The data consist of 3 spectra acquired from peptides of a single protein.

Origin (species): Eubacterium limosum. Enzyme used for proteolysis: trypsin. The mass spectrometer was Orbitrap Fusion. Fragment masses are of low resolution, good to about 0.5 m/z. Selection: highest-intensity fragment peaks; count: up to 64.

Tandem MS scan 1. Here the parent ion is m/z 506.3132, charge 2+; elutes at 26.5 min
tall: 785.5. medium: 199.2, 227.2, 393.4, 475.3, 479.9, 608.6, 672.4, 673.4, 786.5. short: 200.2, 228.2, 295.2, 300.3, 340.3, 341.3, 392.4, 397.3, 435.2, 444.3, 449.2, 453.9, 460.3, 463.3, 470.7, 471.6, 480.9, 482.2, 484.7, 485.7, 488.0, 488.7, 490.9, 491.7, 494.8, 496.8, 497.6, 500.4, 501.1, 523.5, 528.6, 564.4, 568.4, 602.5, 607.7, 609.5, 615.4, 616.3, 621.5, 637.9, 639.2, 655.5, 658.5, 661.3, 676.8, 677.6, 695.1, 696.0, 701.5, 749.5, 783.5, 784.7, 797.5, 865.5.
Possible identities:
* LIIGGNPVTK [99%]
Interpreted peaks:
ion	m/z
a2	199.2
b2	227.2
b3	340.3
y8^2	393.4
b4	397.3
y4	444.3
b6	568.4
y6	615.4
y7	672.4
y7 M+1	673.4
y8	785.5
y8 M+1	786.5
b9	865.5

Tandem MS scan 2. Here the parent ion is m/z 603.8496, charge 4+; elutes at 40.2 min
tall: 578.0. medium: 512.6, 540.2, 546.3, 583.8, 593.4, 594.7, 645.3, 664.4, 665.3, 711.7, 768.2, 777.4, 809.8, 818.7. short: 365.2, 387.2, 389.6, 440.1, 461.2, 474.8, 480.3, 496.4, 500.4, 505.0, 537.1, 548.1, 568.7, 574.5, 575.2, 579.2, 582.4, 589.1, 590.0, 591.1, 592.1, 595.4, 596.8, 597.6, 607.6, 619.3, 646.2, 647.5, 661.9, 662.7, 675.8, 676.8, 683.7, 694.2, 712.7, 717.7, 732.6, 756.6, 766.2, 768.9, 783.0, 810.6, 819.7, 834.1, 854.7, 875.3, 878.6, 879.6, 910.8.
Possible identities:
* AKEIKPDIIGISGVLTLAIDSMK [99%]
Interpreted peaks:
ion	m/z
y3	365.2
y4	480.3
b15^3	512.6
b16^3 or y10^2	546.3
y11^2	574.5
b17-18^3	578.0
b17^3	583.8
y5	593.4
b19^3	645.3
y6	664.4
y6 M+1	665.3
b14^2	711.7
b15^2	768.2
y7	777.4
b16-18^2	809.8
b16^2	818.7
y8	878.6
y8 M+1	879.6
b18^2	910.8

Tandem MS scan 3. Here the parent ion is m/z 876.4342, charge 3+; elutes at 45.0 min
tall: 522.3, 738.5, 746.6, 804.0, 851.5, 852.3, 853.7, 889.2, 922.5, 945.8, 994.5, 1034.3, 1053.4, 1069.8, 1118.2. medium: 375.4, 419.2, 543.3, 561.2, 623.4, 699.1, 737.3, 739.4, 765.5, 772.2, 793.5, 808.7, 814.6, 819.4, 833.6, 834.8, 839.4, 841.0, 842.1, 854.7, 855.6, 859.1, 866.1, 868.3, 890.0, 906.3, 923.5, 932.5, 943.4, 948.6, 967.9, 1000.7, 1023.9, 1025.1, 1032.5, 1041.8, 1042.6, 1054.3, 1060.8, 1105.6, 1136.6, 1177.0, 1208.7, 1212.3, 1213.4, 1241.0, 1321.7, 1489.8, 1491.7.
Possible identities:
* SMAEAAGFQVTDLGIDVAIDTFVEK [99%]
Interpreted peaks:
ion	m/z
y3	375.4
b4	419.2
y4	522.3
b6-18	543.3
b6	561.2
y5	623.4
b15-18^2 or a8	737.3
y6	738.5
y6 M+1	739.4
b15^2	746.6
b8	765.5
b16^2	804.0
y7	851.5
b17^2	853.7
y16-18^2	859.1
y16^2	868.3
b18^2	889.2
y8	922.5
y8 M+1	923.5
y17^2	932.5
b19^2	945.8
y19^2	1034.3
b21^2	1053.4
y20-18^2	1060.8
y20^2	1069.8
y21^2	1105.6
b22-18^2	1118.2
y10	1136.6
b23^2	1177.0
b12	1208.7
b24^2	1241.0
b13	1321.7
b15	1491.7

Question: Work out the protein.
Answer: Quaternary-amine-specific corrinoid protein (mtqC, P0DX07).

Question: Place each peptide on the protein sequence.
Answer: SMAEAAGFQVTDLGIDVAIDTFVEK (112-136), AKEIKPDIIGISGVLTLAIDSMK (137-159), LIIGGNPVTK (174-183).

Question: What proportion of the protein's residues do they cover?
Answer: Sequence coverage is 28% (58 of 210 residues).